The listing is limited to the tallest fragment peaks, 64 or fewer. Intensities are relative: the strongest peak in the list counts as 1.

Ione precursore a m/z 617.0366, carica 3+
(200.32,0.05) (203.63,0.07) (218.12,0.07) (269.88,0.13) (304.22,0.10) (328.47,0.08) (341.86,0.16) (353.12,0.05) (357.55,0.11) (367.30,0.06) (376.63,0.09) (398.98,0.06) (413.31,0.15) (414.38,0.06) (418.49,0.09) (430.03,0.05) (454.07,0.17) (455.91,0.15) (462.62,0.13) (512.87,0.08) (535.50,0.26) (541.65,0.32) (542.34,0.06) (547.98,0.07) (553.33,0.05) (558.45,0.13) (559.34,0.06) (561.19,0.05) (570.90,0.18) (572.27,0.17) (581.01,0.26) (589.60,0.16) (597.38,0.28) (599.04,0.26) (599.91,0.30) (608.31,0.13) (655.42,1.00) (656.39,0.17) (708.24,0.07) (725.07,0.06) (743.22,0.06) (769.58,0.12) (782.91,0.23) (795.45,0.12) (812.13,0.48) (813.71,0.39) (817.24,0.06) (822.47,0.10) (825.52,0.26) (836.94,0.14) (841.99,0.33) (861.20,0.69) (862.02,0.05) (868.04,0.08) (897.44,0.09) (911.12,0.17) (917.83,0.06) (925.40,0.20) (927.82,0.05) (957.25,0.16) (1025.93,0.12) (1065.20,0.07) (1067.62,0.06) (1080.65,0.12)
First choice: KAEELLQLVGIPSPAKR (0.99)
Formula: C83H145N23O24; Theoretical neutral mass: 1848.0833 Da; Error: +2.5 ppm; Intensity explained: 36%; Bonds covered: 7 of 16; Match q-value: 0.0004; Taxon: Trichococcus patagoniensis; Neutral mass: 1848.088 Da
Fragment annotation:
y(5): 558.45
y(6): 655.42
y(8)++: 413.31
y(9)++: 462.62
y(16)++: 861.20
b(7): 812.13
b(8): 925.40
b(9)++: 512.87
b(10)++: 541.65
y(15)++ or y(8): 825.52
y(5) M+1: 559.34
y(6) M+1: 656.39

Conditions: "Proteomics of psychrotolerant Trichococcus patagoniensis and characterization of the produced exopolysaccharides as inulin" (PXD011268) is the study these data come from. This sample is of Trichococcus patagoniensis origin. Sample conditions: strain: DSM 18806T; material: cells; treatment: growth at 30 °C; extract: French press lysate, in-gel tryptic digest; fraction: gel slice b. For digestion, trypsin was used. The mass spectrometer used was LTQ Orbitrap, with CID as the fragmentation method. Fragments were measured at unit resolution, so match them within 0.5 m/z.